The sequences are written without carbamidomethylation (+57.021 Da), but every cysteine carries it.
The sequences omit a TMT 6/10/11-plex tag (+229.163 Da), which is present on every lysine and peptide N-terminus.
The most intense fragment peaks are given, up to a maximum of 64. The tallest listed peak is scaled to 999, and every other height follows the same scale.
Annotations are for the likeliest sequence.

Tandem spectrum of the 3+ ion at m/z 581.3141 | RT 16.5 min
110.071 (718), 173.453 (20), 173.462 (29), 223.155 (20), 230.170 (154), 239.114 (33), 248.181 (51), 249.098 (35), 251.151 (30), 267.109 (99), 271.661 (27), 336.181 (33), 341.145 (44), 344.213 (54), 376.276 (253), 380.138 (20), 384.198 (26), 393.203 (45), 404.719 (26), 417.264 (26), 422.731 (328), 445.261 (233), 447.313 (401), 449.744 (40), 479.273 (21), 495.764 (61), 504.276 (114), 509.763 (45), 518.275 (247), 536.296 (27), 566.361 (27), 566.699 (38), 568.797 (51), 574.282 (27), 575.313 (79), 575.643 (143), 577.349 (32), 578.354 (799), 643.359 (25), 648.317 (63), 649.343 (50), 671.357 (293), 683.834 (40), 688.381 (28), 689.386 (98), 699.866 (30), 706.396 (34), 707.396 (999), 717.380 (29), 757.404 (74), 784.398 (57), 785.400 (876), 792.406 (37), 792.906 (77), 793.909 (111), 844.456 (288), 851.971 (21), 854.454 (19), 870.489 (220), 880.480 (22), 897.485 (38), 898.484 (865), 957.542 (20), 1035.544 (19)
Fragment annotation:
376.276 → y_1
447.313 → y_2
578.354 → y_3
707.396 → y_4
844.456 → y_5
422.731 → y_5++
957.542 → y_6
479.273 → y_6++
536.296 → y_7++
649.343 → y_9++
699.866 → y_10++
344.213 → b_1
445.261 → b_2
671.357 → b_4
785.400 → b_5
898.484 → b_6
1035.544 → b_7
518.275 → b_7++
648.317 → b_9++
683.834 → b_10++
689.386 → y_4-H2O
880.480 → b_6-H2O
509.763 → b_7-NH3++
574.282 → b_8-NH3++
417.264 → a_2
643.359 → a_4
757.404 → a_5
870.489 → a_6
575.313 → precursor-H2O+++
575.643 → precursor-NH3+++
223.155 → int(LH-CO)
239.114 → int(HE-CO)
249.098 → int(HE-H2O)
251.151 → int(LH)
267.109 → int(HE)
341.145 → int(PEN)
110.071 → H immonium
230.170 → whole tag
Possible identities:
  NTPENLHEMAK - confident
Formula: C69[13C]8H126N18[15N]2O23S
Calculated monoisotopic mass: 1740.9234 Da
Precursor error: -1.7 ppm
Backbone bonds with an ion: 9 of 10
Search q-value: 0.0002
Protein: Endoribonuclease LACTB2 (LACTB2, Q53H82)
Precursor neutral mass: 1740.920 Da

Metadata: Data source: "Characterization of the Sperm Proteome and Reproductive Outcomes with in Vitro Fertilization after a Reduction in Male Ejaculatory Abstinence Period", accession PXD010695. Sample organism: Homo sapiens. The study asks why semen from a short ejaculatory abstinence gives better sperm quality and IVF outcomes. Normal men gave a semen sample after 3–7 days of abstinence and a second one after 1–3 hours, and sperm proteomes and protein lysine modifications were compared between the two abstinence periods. Sample conditions: material: sperm from semen; clinical group: normal. Digested with trypsin. Data were collected with HCD fragmentation on Orbitrap Fusion.